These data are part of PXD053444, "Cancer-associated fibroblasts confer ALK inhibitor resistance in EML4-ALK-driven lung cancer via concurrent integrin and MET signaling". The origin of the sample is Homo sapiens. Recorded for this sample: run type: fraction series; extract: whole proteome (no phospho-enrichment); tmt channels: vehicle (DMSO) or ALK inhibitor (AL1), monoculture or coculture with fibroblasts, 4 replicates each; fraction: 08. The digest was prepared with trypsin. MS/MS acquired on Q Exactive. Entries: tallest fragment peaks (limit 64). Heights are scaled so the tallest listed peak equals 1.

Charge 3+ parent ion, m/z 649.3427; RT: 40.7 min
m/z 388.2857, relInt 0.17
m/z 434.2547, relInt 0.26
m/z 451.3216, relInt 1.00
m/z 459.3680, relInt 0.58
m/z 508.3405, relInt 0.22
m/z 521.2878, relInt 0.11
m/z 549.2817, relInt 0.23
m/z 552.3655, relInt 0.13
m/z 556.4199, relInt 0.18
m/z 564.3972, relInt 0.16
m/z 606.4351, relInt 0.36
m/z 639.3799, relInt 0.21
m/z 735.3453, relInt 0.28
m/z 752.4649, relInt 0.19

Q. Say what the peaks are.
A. y(1) +K(tmtpro) (451.3216), y(2) +G (508.3405), y(3) +M (639.3799), y(4) +L (752.4649), b(1) +(tmtpro)-E (434.2547), b(2) +D (549.2817), b(4) +GE (735.3453), a(2) (521.2878)

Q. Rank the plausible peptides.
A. (tmtpro)-EDGESTDRLMGK(tmtpro)
Estimated probability: 0.99
Competing matches: none in contention

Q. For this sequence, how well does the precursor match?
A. The m/z calculates to 649.3430, so the error is -0.5 ppm.

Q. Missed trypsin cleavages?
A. The enzyme failed to cut after R8, giving a count of 1.